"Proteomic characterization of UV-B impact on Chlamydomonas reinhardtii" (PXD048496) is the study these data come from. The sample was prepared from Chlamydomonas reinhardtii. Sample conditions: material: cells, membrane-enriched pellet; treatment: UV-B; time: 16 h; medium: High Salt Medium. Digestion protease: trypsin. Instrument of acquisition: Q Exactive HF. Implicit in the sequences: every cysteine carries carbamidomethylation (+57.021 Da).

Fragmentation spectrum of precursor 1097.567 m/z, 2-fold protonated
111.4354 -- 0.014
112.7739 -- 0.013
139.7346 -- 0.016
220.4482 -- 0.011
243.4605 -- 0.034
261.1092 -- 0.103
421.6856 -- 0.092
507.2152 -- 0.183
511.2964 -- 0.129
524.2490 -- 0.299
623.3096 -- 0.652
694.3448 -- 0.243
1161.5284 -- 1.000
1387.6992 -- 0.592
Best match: [Gln->pyro-Glu]-QIANNVAIIIGQQEEMNAVR
Confidence: fairly high
Monoisotopic mass: 2193.1212 Da; Backbone bonds with an ion: 5 of 19; Neutral mass: 2193.119 Da; Order not fixed by the main ion series: Q1-N5, G11-R20
Assigned peaks: y10 (1161.5284) | y12 (1387.6992) | b5 (524.2490) | b6 (623.3096) | b7 (694.3448) | b5-NH3 (507.2152)